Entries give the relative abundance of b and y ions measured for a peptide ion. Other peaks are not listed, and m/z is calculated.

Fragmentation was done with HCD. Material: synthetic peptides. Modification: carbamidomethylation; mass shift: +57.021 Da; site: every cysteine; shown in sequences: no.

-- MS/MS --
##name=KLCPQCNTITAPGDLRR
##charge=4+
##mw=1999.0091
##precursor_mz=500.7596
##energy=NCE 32
Product m/z & Abund & Annotation \\
175.119 & 10.0 & y1 \\
222.656 & 33.0 & y3^2 \\
242.186 & 5.0 & b2 \\
280.169 & 1.0 & y4^2 \\
308.680 & 1.0 & y5^2 \\
314.168 & 4.0 & b5^2 \\
357.206 & 59.0 & y6^2 \\
392.725 & 22.0 & y7^2 \\
394.183 & 2.0 & b6^2 \\
402.217 & 29.0 & b3 \\
443.249 & 100.0 & y8^2 \\
444.304 & 8.0 & y3 \\
499.270 & 1.0 & b4 \\
499.791 & 43.0 & y9^2 \\
501.728 & 9.0 & b8^2 \\
533.607 & 7.0 & y14^3 \\
550.315 & 21.0 & y10^2 \\
607.336 & 14.0 & y11^2 \\
616.353 & 2.0 & y5 \\
627.328 & 12.0 & b5 \\
687.351 & 11.0 & y12^2 \\
713.405 & 8.0 & y6 \\
751.381 & 2.0 & y13^2 \\
787.359 & 4.0 & b6 \\
901.402 & 6.0 & b7 \\
1002.450 & 5.0 & b8 \\

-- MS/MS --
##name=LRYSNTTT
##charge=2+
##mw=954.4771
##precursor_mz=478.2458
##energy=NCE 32
Product m/z & Abund & Annotation \\
120.066 & 71.0 & y1 \\
221.113 & 22.0 & y2 \\
270.192 & 17.0 & b2 \\
520.288 & 24.0 & b4 \\
634.331 & 100.0 & b5 \\
735.378 & 81.0 & b6 \\
836.426 & 24.0 & b7 \\

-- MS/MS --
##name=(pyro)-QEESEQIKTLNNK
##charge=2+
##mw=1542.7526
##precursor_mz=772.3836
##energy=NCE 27
Product m/z & Abund & Annotation \\
147.113 & 24.0 & y1 \\
241.082 & 22.0 & b2 \\
261.156 & 43.0 & y2 \\
370.124 & 27.0 & b3 \\
375.199 & 48.0 & y3 \\
457.157 & 32.0 & b4 \\
479.788 & 14.0 & y8^2 \\
488.283 & 29.0 & y4 \\
544.309 & 13.0 & y9^2 \\
586.199 & 37.0 & b5 \\
587.825 & 49.0 & y10^2 \\
589.330 & 72.0 & y5 \\
652.346 & 24.0 & y11^2 \\
714.258 & 42.0 & b6 \\
717.425 & 100.0 & y6 \\
827.342 & 32.0 & b7 \\
830.509 & 42.0 & y7 \\
955.437 & 1.0 & b8 \\
958.568 & 24.0 & y8 \\
1056.484 & 15.0 & b9 \\
1087.611 & 8.0 & y9 \\
1169.568 & 12.0 & b10 \\
1174.643 & 5.0 & y10 \\
1283.611 & 12.0 & b11 \\
1397.654 & 8.0 & b12 \\

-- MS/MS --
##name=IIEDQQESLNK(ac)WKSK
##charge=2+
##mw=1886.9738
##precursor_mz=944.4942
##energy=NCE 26
Product m/z & Abund & Annotation \\
227.175 & 40.0 & b2 \\
234.145 & 33.0 & y2 \\
356.218 & 11.0 & b3 \\
362.240 & 17.0 & y3 \\
548.319 & 20.0 & y4 \\
599.304 & 15.0 & b5 \\
709.375 & 20.0 & y11^2 \\
718.425 & 13.0 & y5 \\
766.889 & 38.0 & y12^2 \\
831.410 & 100.0 & y13^2 \\
832.468 & 59.0 & y6 \\
887.952 & 36.0 & y14^2 \\
1032.584 & 44.0 & y8 \\
1161.626 & 40.0 & y9 \\
1289.685 & 32.0 & y10 \\
1340.669 & 15.0 & b11 \\

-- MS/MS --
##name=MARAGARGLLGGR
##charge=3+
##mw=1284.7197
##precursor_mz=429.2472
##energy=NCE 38
Product m/z & Abund & Annotation \\
175.119 & 64.0 & y1 \\
201.627 & 4.0 & y4^2 \\
203.085 & 12.0 & b2 \\
232.140 & 8.0 & y2 \\
289.162 & 84.0 & y3 \\
357.695 & 24.0 & b7^2 \\
359.186 & 16.0 & b3 \\
364.730 & 4.0 & y7^2 \\
386.206 & 12.0 & b8^2 \\
402.246 & 100.0 & y4 \\
428.759 & 60.0 & y9^2 \\
430.223 & 2.0 & b4 \\
442.748 & 20.0 & b9^2 \\
464.278 & 94.0 & y10^2 \\
487.245 & 14.0 & b5 \\
499.290 & 10.0 & b10^2 \\
515.330 & 24.0 & y5 \\
527.801 & 22.0 & b11^2 \\
556.311 & 22.0 & b12^2 \\
558.282 & 22.0 & b6 \\
572.352 & 80.0 & y6 \\

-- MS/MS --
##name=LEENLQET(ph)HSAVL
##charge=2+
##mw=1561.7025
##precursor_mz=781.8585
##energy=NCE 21
Product m/z & Abund & Annotation \\
132.102 & 2.0 & y1 \\
231.170 & 25.0 & y2 \\
243.134 & 8.0 & b2 \\
486.219 & 4.0 & b4 \\
599.304 & 6.0 & b5 \\
631.258 & 6.0 & b10^2 \\
666.777 & 49.0 & b11^2 \\
707.312 & 10.0 & y6 \\
716.311 & 100.0 & b12^2 \\
727.362 & 4.0 & b6 \\
836.355 & 6.0 & y7 \\
964.414 & 5.0 & y8 \\
1077.498 & 5.0 & y9 \\
1191.541 & 5.0 & y10 \\
1320.583 & 5.0 & y11 \\
1332.547 & 27.0 & b11 \\
1431.615 & 5.0 & b12 \\

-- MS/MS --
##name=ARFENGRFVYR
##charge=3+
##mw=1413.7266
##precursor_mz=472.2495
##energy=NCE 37
Product m/z & Abund & Annotation \\
175.119 & 88.0 & y1 \\
338.182 & 36.0 & y2 \\
375.214 & 9.0 & b3 \\
399.224 & 6.0 & y6^2 \\
416.215 & 39.0 & b7^2 \\
437.251 & 43.0 & y3 \\
456.246 & 42.0 & y7^2 \\
489.749 & 20.0 & b8^2 \\
504.257 & 30.0 & b4 \\
520.767 & 32.0 & y8^2 \\
539.283 & 22.0 & b9^2 \\
584.319 & 64.0 & y4 \\
594.301 & 100.0 & y9^2 \\
618.299 & 12.0 & b5 \\
620.815 & 14.0 & b10^2 \\
675.321 & 10.0 & b6 \\

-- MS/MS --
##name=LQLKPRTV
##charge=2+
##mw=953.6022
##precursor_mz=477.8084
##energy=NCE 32
Product m/z & Abund & Annotation \\
242.150 & 53.0 & b2 \\
300.695 & 1.0 & y5^2 \\
355.234 & 5.0 & b3 \\
357.237 & 3.0 & y6^2 \\
368.745 & 1.0 & b6^2 \\
375.235 & 2.0 & y3 \\
421.266 & 9.0 & y7^2 \\
472.288 & 67.0 & y4 \\
600.383 & 40.0 & y5 \\
713.467 & 100.0 & y6 \\
841.525 & 9.0 & y7 \\

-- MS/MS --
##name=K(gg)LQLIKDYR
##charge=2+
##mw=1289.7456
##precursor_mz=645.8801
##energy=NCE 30
Product m/z & Abund & Annotation \\
175.119 & 13.0 & y1 \\
338.182 & 100.0 & y2 \\
356.229 & 12.0 & b2 \\
453.209 & 9.0 & y3 \\
468.269 & 2.0 & y7^2 \\
484.288 & 12.0 & b3 \\
524.811 & 3.0 & y8^2 \\
581.304 & 18.0 & y4 \\
597.372 & 9.0 & b4 \\
694.388 & 17.0 & y5 \\
710.456 & 11.0 & b5 \\
807.472 & 24.0 & y6 \\
935.531 & 54.0 & y7 \\
953.578 & 39.0 & b7 \\
1048.615 & 14.0 & y8 \\